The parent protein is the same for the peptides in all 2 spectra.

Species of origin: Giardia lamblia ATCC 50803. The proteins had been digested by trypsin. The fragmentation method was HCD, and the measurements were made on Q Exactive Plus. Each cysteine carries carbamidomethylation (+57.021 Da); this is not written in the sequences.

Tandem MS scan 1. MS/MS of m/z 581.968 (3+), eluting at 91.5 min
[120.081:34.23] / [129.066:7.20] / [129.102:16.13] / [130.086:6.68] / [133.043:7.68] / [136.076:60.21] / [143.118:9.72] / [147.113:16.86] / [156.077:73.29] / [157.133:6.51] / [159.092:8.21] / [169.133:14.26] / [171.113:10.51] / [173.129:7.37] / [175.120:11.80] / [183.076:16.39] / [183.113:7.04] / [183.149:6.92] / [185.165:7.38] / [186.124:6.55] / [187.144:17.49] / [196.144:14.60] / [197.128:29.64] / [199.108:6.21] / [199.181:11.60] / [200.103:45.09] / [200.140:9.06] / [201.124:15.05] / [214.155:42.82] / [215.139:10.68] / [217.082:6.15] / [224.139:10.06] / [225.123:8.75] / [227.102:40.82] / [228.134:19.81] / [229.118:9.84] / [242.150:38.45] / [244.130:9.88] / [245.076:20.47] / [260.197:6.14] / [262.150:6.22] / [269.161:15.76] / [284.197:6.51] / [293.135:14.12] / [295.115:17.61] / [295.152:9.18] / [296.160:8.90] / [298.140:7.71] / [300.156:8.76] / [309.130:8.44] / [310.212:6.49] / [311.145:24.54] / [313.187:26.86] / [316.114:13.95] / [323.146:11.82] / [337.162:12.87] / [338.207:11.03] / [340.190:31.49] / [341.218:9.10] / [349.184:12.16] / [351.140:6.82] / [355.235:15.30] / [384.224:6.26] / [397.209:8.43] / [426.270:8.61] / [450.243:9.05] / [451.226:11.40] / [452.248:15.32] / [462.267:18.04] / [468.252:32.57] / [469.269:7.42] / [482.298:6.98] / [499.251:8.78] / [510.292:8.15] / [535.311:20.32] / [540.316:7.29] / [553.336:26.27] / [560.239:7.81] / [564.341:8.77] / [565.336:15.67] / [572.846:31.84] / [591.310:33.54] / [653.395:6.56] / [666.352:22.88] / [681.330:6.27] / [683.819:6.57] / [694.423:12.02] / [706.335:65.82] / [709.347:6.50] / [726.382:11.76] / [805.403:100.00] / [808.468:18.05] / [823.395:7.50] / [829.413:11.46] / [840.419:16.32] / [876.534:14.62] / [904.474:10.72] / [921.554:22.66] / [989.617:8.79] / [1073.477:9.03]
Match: AQIADLNNVVDELSSR (confidence 0.99)
Ion assignments: y1 175.120 | y2 262.150 | y3 349.184 | y4 462.267 | y5 591.310 | y5++ 296.160 | y6 706.335 | y7 805.403 | y8 904.474 | b2 200.103 | b3 313.187 | b4 384.224 | b5 499.251 | b7 726.382 | b8 840.419 | b2-NH3 183.076 | b7-NH3 709.347 | b8-NH3 823.395 | internal IAD 300.156

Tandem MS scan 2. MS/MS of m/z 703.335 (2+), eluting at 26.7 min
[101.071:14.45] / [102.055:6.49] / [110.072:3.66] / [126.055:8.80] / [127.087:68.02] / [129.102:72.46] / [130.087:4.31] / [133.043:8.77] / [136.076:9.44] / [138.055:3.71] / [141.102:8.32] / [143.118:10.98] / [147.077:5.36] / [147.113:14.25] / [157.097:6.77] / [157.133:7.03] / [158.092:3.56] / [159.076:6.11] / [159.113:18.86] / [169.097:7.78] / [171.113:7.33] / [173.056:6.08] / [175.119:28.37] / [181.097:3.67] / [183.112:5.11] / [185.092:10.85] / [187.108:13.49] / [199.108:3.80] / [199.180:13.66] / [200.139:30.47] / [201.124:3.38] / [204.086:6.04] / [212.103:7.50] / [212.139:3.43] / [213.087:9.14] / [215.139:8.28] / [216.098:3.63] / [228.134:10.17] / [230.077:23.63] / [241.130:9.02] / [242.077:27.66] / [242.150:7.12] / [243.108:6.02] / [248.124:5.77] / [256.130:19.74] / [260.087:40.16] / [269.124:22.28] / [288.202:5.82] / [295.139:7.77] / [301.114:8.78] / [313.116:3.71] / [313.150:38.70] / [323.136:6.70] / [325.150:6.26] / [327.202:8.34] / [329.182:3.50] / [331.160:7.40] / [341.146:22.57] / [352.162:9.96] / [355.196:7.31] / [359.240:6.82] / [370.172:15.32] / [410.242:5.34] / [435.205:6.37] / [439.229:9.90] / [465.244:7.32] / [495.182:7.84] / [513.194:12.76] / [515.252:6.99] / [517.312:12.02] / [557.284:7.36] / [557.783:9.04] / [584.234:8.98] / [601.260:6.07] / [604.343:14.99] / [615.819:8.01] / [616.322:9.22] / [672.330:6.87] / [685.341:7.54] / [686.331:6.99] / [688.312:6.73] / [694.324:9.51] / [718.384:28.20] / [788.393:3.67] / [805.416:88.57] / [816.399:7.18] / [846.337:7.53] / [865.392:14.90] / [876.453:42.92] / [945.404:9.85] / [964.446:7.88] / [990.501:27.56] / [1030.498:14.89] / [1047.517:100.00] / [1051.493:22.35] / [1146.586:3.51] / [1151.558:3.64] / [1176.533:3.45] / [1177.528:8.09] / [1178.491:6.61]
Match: GDSVGNASNSGTALR (confidence 0.99)
Ion assignments: y1 175.119 | y2 288.202 | y3 359.240 | y5 517.312 | y6 604.343 | y7 718.384 | y8 805.416 | y9 876.453 | y10 990.501 | y11 1047.517 | y12 1146.586 | b2 173.056 | b3 260.087 | b7 601.260 | y1-NH3 158.092 | y8-NH3 788.393 | y11-NH3 1030.498 | y11-H2O++ 515.252 | b3-H2O 242.077 | b4-H2O 341.146 | b6-NH3 513.194 | b7-NH3 584.234 | internal GNA 243.108

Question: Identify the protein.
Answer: Ankyrin repeat protein 1 (GL50803_0017551, A8BPT2, Giardia intestinalis).

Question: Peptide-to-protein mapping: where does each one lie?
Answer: AQIADLNNVVDELSSR (699-714), GDSVGNASNSGTALR (856-870).

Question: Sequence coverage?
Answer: That is 31 of 1074 residues, so 3%.